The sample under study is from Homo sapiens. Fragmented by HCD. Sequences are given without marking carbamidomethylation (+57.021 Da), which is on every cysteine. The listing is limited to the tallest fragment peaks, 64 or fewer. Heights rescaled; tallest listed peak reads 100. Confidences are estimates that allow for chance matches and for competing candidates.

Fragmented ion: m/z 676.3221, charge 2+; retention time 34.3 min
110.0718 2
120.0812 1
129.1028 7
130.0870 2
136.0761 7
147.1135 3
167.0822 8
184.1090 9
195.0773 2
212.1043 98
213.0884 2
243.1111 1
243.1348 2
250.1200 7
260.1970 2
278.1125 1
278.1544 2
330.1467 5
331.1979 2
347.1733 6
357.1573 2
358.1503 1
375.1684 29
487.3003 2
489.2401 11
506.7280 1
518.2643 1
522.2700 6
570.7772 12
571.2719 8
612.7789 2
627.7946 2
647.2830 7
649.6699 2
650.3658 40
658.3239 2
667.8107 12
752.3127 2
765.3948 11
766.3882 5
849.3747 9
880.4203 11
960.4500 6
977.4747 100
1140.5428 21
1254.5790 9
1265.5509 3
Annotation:
977.4747	y8
212.1043	b2
650.3658	y5
375.1684	b3
1140.5428	y9
667.8107	p-NH3²⁺
570.7772	y9²⁺
880.4203	y7
765.3948	y6
489.2401	y8²⁺
184.1090	a2
1254.5790	y10
136.0761	Y immonium
647.2830	int(PDDYR)
250.1200	int(NY-CO)
129.1028	y1-H2O
347.1733	a3
960.4500	y8-NH3
147.1135	y1
331.1979	y3
130.0870	y1-NH3
627.7946	y10²⁺
487.3003	y4
357.1573	b3-H2O
213.0884	int(PD)
195.0773	b2-NH3
278.1125	int(NY)
Proposed peptide: PNYPDDYRPSK
Assignment confidence: 99%
Alternative assignments: n/a
Modifications: none
Chemical formula: C60H86N16O20
Theoretical neutral mass: 1350.6204 Da
Backbone bonds with an ion: 9 of 10
Precursor neutral mass: 1350.630 Da
Residues the ladder does not order: P9-S10